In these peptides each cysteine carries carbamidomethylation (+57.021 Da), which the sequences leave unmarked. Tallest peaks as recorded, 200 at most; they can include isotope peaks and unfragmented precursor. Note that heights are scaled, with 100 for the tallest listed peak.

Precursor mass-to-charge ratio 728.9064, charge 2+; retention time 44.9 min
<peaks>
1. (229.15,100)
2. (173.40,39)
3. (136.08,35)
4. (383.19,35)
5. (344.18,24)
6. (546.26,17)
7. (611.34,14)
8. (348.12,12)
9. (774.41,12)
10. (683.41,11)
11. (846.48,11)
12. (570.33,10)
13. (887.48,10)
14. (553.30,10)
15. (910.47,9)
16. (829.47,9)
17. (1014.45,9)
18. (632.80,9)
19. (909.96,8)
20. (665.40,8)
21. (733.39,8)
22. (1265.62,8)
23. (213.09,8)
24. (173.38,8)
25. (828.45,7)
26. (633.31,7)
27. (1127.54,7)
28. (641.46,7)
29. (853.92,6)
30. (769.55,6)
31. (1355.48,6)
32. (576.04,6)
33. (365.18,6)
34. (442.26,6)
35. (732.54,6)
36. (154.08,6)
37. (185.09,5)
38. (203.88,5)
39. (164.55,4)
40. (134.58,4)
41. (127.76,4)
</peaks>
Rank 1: QIASLGIYPAVDPL (confidence 0.90)
Formula: C68H109N15O20
Calculated mass: 1455.7973 Da
Precursor error: +0.6 ppm
Share of listed intensity explained: 58%
Backbone bonds with an ion: 5 of 13
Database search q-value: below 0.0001
Protein match: ATP synthase subunit beta (atpD1, A0A0D8FYN2)
Species: Ferrimicrobium acidiphilum
What each peak is: 136.08 [imm(Y)], 185.09 [internal DP-CO], 213.09 [internal DP], 229.15 [y2], 344.18 [y3], 383.19 [b4-NH3], 553.30 [b6-NH3], 570.33 [b6], 611.34 [y6], 665.40 [b7-H2O], 683.41 [b7], 774.41 [y7], 828.45 [b8-H2O], 846.48 [b8], 887.48 [y8]

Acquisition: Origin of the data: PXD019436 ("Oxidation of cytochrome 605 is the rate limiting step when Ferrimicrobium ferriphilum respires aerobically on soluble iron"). The sample is from Ferrimicrobium acidiphilum DSM 19497. Sample details: run type: fraction series; strain: DSM 19497; material: cells; fraction: basic reverse phase fraction 11. The protease here was trypsin. MS instrument: Orbitrap Fusion | fragmentation: HCD.